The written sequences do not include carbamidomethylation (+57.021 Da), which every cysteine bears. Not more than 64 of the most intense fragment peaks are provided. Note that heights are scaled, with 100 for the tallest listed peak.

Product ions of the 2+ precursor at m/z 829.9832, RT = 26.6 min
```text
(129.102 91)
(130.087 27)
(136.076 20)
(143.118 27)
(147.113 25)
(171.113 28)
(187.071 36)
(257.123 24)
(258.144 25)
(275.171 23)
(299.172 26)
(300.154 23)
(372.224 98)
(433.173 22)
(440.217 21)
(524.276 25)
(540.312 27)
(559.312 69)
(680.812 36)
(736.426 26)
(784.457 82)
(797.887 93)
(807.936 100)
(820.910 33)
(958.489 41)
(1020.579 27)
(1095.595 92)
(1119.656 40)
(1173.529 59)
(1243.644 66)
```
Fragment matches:
m/z 129.10: y1-H2O+
m/z 784.46: y7+
m/z 559.31: y5+
m/z 1119.66: y10+
m/z 171.11: b2+
m/z 143.12: a2+
m/z 540.31: b5+
m/z 130.09: y1-NH3+
m/z 1020.58: y9+
m/z 299.17: b3+
m/z 736.43: y13-NH3++
m/z 258.14: y2-H2O+
m/z 147.11: y1+
Leading candidate: AVQQIVVHPKPVSEK
Conf.: secure, 99%
Molecular formula: C75H127N21O21
Precursor mass error: +0.2 ppm
Matched intensity: 39%
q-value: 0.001
Neutral mass: 1657.952 Da

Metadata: Sample from Dreissena polymorpha. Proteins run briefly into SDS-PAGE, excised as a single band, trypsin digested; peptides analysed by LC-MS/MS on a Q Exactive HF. Peptides were produced with trypsin as the protease.